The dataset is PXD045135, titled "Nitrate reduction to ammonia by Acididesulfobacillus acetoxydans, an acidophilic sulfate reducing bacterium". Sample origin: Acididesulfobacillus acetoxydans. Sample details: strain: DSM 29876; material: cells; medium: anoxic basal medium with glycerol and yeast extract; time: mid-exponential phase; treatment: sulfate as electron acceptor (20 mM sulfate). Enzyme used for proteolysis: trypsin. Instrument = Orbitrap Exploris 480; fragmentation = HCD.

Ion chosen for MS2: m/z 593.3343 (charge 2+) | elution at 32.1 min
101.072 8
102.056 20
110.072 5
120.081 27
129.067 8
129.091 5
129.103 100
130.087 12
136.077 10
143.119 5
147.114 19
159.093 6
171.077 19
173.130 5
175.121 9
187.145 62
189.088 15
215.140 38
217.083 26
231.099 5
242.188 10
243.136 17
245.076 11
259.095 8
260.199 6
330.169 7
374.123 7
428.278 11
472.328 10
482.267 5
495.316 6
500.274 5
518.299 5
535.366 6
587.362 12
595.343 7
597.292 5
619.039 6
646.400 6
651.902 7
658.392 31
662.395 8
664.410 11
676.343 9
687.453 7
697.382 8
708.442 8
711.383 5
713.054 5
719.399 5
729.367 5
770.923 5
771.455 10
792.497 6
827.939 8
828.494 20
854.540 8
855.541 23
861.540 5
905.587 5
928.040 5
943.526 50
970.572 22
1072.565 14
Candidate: IEDGIADLLAR 0.99
Mods: none | Calculated mass: 1184.6401 Da | Mass error: +11.8 ppm | Cleavages seen: 7 of 10 | Taxon: Acididesulfobacillus acetoxydans
Peaks accounted for: {"E immonium": 102.056, "y1": 175.121, "a2": 215.140, "b2": 243.136, "a3": 330.169, "y4": 472.328, "y5": 587.362, "y6": 658.392, "y8": 828.494, "y9": 943.526, "y10": 1072.565}